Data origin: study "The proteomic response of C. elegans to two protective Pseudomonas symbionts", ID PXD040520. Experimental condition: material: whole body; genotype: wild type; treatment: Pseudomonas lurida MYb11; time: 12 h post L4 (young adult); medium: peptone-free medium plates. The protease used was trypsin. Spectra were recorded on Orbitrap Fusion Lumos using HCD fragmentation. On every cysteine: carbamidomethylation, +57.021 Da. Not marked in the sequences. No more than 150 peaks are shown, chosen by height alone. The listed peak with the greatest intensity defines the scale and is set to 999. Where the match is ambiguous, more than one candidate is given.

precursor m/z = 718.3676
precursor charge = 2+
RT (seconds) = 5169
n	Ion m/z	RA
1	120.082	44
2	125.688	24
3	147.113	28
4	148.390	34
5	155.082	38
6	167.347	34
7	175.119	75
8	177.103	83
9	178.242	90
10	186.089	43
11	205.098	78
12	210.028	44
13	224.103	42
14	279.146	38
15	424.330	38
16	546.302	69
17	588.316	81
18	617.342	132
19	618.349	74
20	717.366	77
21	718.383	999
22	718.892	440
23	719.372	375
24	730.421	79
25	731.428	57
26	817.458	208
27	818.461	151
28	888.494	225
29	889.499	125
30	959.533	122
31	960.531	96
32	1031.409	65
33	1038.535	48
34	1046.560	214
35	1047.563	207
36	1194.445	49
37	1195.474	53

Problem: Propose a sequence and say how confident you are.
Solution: GFGQSAASIANTGVR
Confidence: very high

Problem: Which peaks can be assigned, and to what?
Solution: 120.082: imm(F), 175.119: y1, 177.103: a2, 186.089: internal GQ, 205.098: b2, 546.302: y5, 617.342: y6, 618.349: y6 isotope, 730.421: y7, 731.428: y7 isotope, 817.458: y8, 818.461: y8 isotope, 888.494: y9, 889.499: y9 isotope, 959.533: y10, 960.531: y10 isotope, 1046.560: y11, 1047.563: y11 isotope

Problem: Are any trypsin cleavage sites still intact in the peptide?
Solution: No, none.

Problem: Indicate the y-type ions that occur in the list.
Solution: y1, y5, y6, y7, y8, y9, y10 and y11.

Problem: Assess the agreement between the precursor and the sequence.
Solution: The deviation from the calculated m/z of 718.3680 is -0.6 ppm.